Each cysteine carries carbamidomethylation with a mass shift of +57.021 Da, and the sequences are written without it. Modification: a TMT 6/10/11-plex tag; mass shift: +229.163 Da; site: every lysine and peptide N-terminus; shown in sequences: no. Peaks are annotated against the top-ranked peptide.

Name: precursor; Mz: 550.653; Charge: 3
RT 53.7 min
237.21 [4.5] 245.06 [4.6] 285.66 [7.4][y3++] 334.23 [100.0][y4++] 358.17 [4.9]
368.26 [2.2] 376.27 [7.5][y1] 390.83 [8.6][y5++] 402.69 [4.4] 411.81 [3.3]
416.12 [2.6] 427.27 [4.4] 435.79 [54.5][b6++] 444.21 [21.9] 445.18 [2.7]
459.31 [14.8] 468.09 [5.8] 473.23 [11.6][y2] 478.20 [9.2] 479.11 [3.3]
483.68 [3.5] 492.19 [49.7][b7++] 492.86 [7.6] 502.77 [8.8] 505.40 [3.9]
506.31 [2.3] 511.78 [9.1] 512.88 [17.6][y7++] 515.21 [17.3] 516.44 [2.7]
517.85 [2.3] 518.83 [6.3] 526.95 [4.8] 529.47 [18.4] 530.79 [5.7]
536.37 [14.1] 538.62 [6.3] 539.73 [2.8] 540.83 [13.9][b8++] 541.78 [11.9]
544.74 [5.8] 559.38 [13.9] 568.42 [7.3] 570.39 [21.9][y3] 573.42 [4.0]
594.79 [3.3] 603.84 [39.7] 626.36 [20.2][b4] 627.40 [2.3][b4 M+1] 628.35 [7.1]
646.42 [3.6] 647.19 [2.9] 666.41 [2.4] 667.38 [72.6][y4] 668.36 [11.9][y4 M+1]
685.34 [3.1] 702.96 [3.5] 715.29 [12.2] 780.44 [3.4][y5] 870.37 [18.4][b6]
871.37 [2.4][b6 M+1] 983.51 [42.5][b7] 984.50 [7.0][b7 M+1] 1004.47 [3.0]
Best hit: NPNAPM[Oxidation]LPPPK
Est. probability: 99%
Could also be: -
Mods: oxidation on M6
Calculated mass: 1648.9376 Da
Matched intensity: 59%
Bond coverage: 6 of 10
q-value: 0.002

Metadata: The specimen is from Homo sapiens. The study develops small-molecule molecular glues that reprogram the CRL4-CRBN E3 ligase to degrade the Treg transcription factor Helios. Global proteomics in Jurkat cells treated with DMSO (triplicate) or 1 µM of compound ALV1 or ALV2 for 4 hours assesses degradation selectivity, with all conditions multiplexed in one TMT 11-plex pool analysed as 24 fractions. Conditions of this sample: run type: fraction series; strain: Jurkat; material: cells; health: T-cell acute lymphoblastic leukemia cell line; time: 4 hours; tmt channels: vehicle (DMSO) x3, ALV1 1 µM, ALV2 1 µM; fraction: 6. Cleaved with trypsin. Spectra were recorded on Orbitrap Fusion Lumos using CID fragmentation. Fragment tolerance: 0.5 m/z.